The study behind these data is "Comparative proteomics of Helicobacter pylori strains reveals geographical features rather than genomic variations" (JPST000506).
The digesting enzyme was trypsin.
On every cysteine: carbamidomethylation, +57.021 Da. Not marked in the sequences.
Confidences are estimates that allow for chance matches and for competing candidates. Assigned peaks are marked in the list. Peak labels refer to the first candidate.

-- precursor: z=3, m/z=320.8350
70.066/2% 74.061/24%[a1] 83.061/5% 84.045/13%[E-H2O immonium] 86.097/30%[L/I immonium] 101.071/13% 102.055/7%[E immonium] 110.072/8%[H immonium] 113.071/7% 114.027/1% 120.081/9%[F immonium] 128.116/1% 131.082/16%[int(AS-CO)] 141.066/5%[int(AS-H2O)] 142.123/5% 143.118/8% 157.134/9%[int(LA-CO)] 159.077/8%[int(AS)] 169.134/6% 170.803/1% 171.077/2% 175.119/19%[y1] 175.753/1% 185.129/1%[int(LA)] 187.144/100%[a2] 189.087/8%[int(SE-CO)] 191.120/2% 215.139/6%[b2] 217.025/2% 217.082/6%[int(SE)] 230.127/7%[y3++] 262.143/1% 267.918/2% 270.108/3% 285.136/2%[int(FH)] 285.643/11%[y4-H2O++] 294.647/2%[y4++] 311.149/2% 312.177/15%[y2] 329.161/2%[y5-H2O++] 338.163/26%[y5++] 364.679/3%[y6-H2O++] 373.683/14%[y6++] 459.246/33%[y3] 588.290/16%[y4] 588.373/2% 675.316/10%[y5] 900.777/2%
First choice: TLASEFHR - 99%
Modifications: none; Formula: C42H65N13O13; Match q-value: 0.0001; From protein: Arginine--tRNA ligase (argS, P56128); Residues: 488-495; Protein's organism: Helicobacter pylori; Observed mass: 959.483 Da